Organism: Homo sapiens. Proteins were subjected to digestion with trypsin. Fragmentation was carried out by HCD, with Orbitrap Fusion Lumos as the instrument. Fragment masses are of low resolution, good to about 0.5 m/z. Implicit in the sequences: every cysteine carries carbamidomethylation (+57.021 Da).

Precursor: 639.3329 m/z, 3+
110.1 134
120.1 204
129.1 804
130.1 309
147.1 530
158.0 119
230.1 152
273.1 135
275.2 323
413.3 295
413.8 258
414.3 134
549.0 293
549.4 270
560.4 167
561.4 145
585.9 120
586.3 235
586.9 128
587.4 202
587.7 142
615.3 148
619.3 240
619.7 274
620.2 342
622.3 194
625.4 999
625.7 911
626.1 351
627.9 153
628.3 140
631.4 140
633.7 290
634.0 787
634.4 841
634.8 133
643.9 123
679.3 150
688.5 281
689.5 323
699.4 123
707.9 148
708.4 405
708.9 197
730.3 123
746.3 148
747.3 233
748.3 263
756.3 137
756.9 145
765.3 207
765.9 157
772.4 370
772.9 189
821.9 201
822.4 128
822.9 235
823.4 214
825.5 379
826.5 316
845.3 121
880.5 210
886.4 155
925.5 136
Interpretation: [+43.0058]-NDTKEDVFVHQTAIKK
How sure: fairly high
PTMs: carbamylation on the N-terminus
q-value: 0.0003
Residues the ladder does not order: F8-V9, T12-I14
Labelled peaks: 110.1: imm. H, 120.1: imm. F, 129.1: y1-H2O, 147.1: y1, 158.0: b1, 273.1: b2, 275.2: y2, 413.3: y7 2+, 560.4: y5, 585.9: y10 2+, 631.4: b5, 633.7: p-H2O 3+, 688.5: y6, 707.9: y12 2+, 746.3: b6, 772.4: y13 2+, 822.9: y14 2+, 825.5: y7, 845.3: b7